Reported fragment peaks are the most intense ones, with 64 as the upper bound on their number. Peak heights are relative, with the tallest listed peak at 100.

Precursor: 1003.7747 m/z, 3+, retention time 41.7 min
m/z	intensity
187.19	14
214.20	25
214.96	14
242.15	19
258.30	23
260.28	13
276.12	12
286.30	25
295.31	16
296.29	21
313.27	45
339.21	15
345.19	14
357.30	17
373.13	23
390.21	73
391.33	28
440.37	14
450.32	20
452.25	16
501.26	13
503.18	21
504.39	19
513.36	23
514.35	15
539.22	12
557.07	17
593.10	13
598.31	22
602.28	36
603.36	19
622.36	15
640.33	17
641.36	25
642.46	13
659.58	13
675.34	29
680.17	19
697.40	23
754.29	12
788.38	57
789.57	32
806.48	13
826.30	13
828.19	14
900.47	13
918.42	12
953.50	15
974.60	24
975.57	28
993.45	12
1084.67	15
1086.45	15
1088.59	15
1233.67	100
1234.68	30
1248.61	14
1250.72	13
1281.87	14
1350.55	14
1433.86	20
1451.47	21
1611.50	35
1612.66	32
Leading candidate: QLAPGMVQQMQSVC[Carbamidomethyl]SDC[Carbamidomethyl]N[Deamidated]GEGEVINEK
Estimated confidence: 55%
Alternative assignments: QLAPGMVQQMQSVC[Carbamidomethyl]SDC[Carbamidomethyl]NGEGEVINEK as its M+1 isotope (10%); QLAPGMVQQMQSVC[Carbamidomethyl]SDC[Carbamidomethyl]NGEGEVIN[Deamidated]EK (5%); anything else (30%)
Annotated peaks (top candidate):
187.19	14	n/a
214.20	25	a2
214.96	14	n/a
242.15	19	b2
258.30	23	n/a
260.28	13	n/a
276.12	12	y2
286.30	25	n/a
295.31	16	n/a
296.29	21	n/a
313.27	45	b3
339.21	15	n/a
345.19	14	n/a
357.30	17	n/a
373.13	23	y3-NH3
390.21	73	y3
391.33	28	y3 isotope
440.37	14	n/a
450.32	20	n/a
452.25	16	n/a
501.26	13	n/a
503.18	21	y4
504.39	19	n/a
513.36	23	n/a
514.35	15	n/a
539.22	12	n/a
557.07	17	n/a
593.10	13	n/a
598.31	22	b6
602.28	36	y5
603.36	19	y5 isotope
622.36	15	n/a
640.33	17	n/a
641.36	25	n/a
642.46	13	n/a
659.58	13	n/a
675.34	29	n/a
680.17	19	n/a
697.40	23	b7
754.29	12	n/a
788.38	57	y7
789.57	32	y7 isotope
806.48	13	y14^2+
826.30	13	n/a
828.19	14	n/a
900.47	13	y8-NH3
918.42	12	n/a
953.50	15	b9
974.60	24	y9
975.57	28	n/a
993.45	12	n/a
1084.67	15	b10 or y19-NH3^2+
1086.45	15	n/a
1088.59	15	n/a
1233.67	100	n/a
1234.68	30	n/a
1248.61	14	n/a
1250.72	13	n/a
1281.87	14	n/a
1350.55	14	n/a
1433.86	20	n/a
1451.47	21	y13
1611.50	35	y14
1612.66	32	y14 isotope

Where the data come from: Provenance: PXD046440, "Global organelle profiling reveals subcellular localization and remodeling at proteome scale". Species in the dataset: Homo sapiens and Human coronavirus OC43. Sample details: strain: HEK293; material: cells. Proteolysis was carried out with trypsin. The mass spectrometer used was Orbitrap Fusion Lumos, with HCD as the fragmentation method. Fragment masses are of low resolution, good to about 0.5 m/z.